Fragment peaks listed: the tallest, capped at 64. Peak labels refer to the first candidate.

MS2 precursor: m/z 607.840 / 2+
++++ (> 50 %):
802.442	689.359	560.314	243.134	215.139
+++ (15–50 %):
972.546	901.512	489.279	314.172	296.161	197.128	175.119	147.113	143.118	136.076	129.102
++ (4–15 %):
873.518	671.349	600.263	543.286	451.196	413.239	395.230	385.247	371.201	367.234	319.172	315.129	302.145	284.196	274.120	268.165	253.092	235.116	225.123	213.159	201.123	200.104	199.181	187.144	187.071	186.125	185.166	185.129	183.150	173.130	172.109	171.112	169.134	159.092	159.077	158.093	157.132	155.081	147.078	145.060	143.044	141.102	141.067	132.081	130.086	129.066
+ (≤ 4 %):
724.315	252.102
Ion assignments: 129.066 int(AG), 143.118 int(AV-CO), 145.060 int(SG), 157.132 int(LA-CO), 158.093 y1-NH3, 171.112 int(AV), 173.130 int(LS-CO), 175.119 y1, 185.129 int(LA), 185.166 int(VI-CO), 201.123 int(LS), 213.159 int(VI), 215.139 a2, 225.123 b2-H2O, 243.134 b2, 284.196 int(LAV), 296.161 b3-H2O, 302.145 y3-NH3, 314.172 b3, 319.172 y3, 385.247 a4, 395.230 b4-H2O, 413.239 b4, 489.279 y5, 543.286 y6-NH3, 560.314 y6, 671.349 y7-H2O, 689.359 y7, 802.442 y8, 901.512 y9, 972.546 y10
Likeliest peptide: ELAVIEAGLSGR [99%]
Formula: C52H91N15O18
Theoretical neutral mass: 1213.6667 Da
Explained intensity: 71%
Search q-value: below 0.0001
From protein: Transcriptional regulator, LysR family (Rmet_4033, Q1LG25)
Location: 110-121
Taxon: Cupriavidus metallidurans
Precursor neutral mass: 1213.665 Da
Residues whose order the peaks leave open: E1-L2, G8-L9, S10-G11

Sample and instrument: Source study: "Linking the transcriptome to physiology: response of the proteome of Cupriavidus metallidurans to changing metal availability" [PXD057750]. Sample organism: Cupriavidus metallidurans CH34. Sample conditions: medium: Tris-buffered mineral salt medium with sodium gluconate. Proteins were cut into peptides with trypsin. Precursors were fragmented using HCD; instrument: Orbitrap Exploris 480.